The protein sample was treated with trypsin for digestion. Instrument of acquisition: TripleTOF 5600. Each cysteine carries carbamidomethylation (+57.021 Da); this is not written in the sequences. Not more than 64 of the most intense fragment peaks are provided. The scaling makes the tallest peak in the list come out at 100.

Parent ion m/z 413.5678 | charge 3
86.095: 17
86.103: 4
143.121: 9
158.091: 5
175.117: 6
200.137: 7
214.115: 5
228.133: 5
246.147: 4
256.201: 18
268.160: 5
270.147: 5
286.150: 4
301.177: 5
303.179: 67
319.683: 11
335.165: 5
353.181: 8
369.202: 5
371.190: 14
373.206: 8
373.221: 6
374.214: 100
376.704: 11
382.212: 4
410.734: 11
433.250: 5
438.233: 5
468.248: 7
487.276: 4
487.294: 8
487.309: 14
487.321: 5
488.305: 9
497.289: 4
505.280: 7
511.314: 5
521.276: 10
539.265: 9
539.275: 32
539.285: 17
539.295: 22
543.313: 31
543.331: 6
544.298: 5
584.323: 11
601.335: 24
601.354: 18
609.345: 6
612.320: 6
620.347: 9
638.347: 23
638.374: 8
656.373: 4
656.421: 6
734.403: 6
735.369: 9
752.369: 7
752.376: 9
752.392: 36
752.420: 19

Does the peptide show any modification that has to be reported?
No, nothing to report.

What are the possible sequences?
TPTAPAVNLAGAR (confidence 98%)

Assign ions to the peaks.
86.10 = imm(L/I); 158.09 = y1-NH3; 175.12 = y1; 200.14 = int NL-CO; 228.13 = int NL; 286.15 = y3-NH3; 301.18 = y6^2; 303.18 = y3; 353.18 = b4-H2O; 371.19 = b4; 374.21 = y4; 438.23 = int PTAPA; 468.25 = b5; 487.29 = y5; 521.28 = b6-H2O; 539.29 = b6; 584.32 = y6-NH3; 601.34 = y6; 620.35 = b7-H2O; 638.35 = b7; 735.37 = b8-NH3; 752.39 = b8

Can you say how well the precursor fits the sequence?
The error is +3.0 ppm relative to the theoretical m/z of 413.5666.